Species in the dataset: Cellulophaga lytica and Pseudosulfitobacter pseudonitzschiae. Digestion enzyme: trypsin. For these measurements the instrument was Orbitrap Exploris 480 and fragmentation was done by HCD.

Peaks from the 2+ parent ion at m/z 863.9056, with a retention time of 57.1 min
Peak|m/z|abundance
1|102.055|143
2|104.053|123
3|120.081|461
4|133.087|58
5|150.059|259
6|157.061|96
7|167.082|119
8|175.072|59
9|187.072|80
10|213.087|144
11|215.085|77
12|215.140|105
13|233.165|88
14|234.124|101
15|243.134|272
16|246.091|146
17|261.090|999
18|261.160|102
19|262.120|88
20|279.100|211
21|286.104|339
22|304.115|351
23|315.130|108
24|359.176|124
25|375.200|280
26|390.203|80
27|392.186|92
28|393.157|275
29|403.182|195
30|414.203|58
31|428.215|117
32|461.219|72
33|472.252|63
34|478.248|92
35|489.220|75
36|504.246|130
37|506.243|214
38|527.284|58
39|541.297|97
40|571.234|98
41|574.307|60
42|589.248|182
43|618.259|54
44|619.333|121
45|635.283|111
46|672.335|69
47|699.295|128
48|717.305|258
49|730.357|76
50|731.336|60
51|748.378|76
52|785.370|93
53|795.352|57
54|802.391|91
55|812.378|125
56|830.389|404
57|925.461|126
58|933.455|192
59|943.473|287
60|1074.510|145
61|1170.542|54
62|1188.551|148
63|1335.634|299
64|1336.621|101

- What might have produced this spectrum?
  1. SSEVGEQILMNFLEM | 99%

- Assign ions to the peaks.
  261.090: y2-H2O
120.081: imm. F
830.389: b8
304.115: b3
286.104: b3-H2O
1335.634: b12
943.473: b9
375.200: internal NFL
393.157: internal MNF
243.134: internal LE
150.059: y1
717.305: b7
506.243: internal LMNF
279.100: y2
403.182: b4
589.248: b6
1188.551: b11
246.091: internal MN
1074.510: b10
102.055: imm. E
504.246: internal NFLE
699.295: b7-H2O
925.461: b9-H2O
812.378: b8-H2O
359.176: internal LMN
104.053: imm. M
428.215: internal GEQI
635.283: y5-H2O
315.130: internal GEQ
215.140: internal LE-CO
261.160: internal FL
234.124: internal NF-CO
571.234: b6-H2O
157.061: b2-H2O
392.186: y3
802.391: a8
262.120: internal NF
233.165: internal FL-CO
390.203: internal FLE
187.072: internal GE
175.072: b2
1170.542: b11-H2O

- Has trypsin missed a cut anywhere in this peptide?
  Missed sites: 0.

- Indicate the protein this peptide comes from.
  Imidazole glycerol phosphate synthase subunit HisH (hisH, F0RCP0, Cellulophaga lytica), residues 179 to 193.